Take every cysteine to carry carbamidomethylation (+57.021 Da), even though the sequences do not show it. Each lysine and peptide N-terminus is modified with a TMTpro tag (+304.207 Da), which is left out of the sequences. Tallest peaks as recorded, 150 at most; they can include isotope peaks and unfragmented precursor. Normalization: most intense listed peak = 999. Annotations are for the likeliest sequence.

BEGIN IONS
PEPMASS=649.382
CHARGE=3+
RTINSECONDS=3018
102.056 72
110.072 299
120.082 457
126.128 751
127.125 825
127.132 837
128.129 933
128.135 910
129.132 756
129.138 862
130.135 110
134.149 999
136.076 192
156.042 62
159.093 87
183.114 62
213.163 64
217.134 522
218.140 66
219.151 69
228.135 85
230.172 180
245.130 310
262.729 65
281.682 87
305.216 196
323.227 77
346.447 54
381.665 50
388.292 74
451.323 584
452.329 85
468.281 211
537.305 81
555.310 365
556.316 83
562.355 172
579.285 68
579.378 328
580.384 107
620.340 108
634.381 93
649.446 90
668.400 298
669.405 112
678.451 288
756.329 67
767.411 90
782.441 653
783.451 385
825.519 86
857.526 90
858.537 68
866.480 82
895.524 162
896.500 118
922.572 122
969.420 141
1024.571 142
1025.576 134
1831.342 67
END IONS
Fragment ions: 451.323 = y1 +K, 579.378 = y2 +Q, 678.451 = y3 +V, 825.519 = y4 +F, 922.572 = y5 +P, 468.281 = b1 +Y, 555.310 = b2 +S, 668.400 = b3 +I, 782.441 = b4 +N, 895.524 = b5 +L, 1024.571 = b6 +E, 562.355 = y2-NH3, 281.682 = y2-NH3++, 537.305 = b2-H2O, 217.134 = int. PF-CO, 228.135 = int. IN, 245.130 = int. PF, 102.056 = imm. E, 120.082 = imm. F, 136.076 = imm. Y, 305.216 = intact tag, 126.128 = reporter ion, 127.125 = reporter ion, 127.132 = reporter ion, 128.129 = reporter ion, 128.135 = reporter ion, 129.132 = reporter ion, 129.138 = reporter ion, 130.135 = reporter ion, 134.149 = reporter ion, 218.140 = int. PF-CO M+1, 452.329 = y1 M+1, 556.316 = b2 M+1, 580.384 = y2 M+1, 669.405 = b3 M+1, 1025.576 = b6 M+1
Rank 1: YSINLEPFVQK (confidence 0.99)
Theoretical neutral mass: 1945.1170 Da
Intensity explained: 83%
Bond coverage: 10 of 10
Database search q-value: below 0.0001
Precursor neutral mass: 1945.124 Da
Order not shown by the fragments: none

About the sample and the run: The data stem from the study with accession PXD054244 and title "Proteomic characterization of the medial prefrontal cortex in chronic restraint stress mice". Origin (species): Mus musculus. Sample details: material: medial prefrontal cortex. The protein sample was treated with trypsin for digestion. The data come from Orbitrap Fusion Lumos.